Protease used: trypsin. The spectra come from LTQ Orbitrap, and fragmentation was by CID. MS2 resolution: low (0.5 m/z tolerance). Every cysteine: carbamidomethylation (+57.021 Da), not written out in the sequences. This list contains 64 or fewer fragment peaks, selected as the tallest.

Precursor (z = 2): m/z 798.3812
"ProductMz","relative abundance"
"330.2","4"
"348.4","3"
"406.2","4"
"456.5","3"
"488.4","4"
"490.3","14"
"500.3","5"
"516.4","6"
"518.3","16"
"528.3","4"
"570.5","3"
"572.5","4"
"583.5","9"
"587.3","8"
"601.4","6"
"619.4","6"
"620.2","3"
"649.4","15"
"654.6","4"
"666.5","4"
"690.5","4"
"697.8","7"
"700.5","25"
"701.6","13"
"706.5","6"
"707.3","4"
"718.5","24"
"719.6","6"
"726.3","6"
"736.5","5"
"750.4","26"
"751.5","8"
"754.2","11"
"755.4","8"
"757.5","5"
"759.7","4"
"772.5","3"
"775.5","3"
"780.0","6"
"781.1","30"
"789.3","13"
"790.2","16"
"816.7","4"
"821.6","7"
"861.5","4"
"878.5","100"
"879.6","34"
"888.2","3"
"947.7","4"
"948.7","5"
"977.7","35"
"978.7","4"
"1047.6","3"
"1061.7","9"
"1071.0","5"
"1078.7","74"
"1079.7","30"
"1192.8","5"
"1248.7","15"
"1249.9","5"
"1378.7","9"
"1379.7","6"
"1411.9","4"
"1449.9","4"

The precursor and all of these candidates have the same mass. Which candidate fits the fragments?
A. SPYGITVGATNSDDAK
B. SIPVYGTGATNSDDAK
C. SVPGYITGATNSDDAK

Choice A, SPYGITVGATNSDDAK.

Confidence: 99%
Fragment assignments:
330.2 b3-H2O
490.3 a5
500.3 b5-H2O
518.3 b5
601.4 b6-H2O
619.4 b6
620.2 b6 isotope
649.4 y6
690.5 a7
700.5 b7-H2O
701.6 b7-H2O isotope
706.5 y14 2+
718.5 b7
719.6 b7 isotope
750.4 y7
751.5 y7 isotope
757.5 b8-H2O
775.5 b8
789.3 p-H2O 2+
821.6 y8
861.5 y9-NH3
878.5 y9
879.6 y9 isotope
947.7 b10
977.7 y10
978.7 y10 isotope
1061.7 b11
1078.7 y11
1079.7 y11 isotope
1248.7 y13
1249.9 y13 isotope
1378.7 b14
1379.7 b14 isotope
1411.9 y14